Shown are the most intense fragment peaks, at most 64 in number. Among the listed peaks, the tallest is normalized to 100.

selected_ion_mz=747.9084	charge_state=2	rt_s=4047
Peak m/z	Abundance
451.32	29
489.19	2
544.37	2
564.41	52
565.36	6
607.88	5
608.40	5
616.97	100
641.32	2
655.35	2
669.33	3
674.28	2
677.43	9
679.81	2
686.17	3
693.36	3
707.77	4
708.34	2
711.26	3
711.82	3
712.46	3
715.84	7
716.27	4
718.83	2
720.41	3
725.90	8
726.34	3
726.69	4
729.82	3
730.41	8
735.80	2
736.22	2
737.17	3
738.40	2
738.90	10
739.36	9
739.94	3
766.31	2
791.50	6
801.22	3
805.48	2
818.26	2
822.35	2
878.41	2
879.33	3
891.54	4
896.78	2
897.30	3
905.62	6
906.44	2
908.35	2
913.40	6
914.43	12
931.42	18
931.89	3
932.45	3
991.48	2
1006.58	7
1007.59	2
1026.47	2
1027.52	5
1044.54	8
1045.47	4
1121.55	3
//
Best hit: DFPETNNILK(tmtpro), probability 0.99
Chemical formula: C61[13C]7H108N14[15N]2O21; Error: -1.9 ppm; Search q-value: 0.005; From protein: GMP synthase [glutamine-hydrolyzing] (GMPS, P49915); Position in protein: 458-467; Taxon: Homo sapiens; Order not shown by the fragments: D1-F2, P3-E4
Assigned peaks:
- 451.32: y1
- 489.19: b4
- 564.41: y2
- 565.36: y2 isotope
- 616.97: y8++
- 677.43: y3
- 738.90: precursor-H2O++
- 791.50: y4
- 818.26: b7
- 905.62: y5
- 906.44: y5 isotope
- 913.40: b8-H2O
- 914.43: b8-NH3
- 931.42: b8
- 1006.58: y6
- 1007.59: y6 isotope
- 1026.47: b9-H2O
- 1027.52: b9-NH3
- 1044.54: b9
- 1045.47: b9 isotope

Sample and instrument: Sample: Homo sapiens. The peptides come from proteins digested with trypsin. Fragmented by CID. Expect fragment mass errors of up to 0.5 m/z.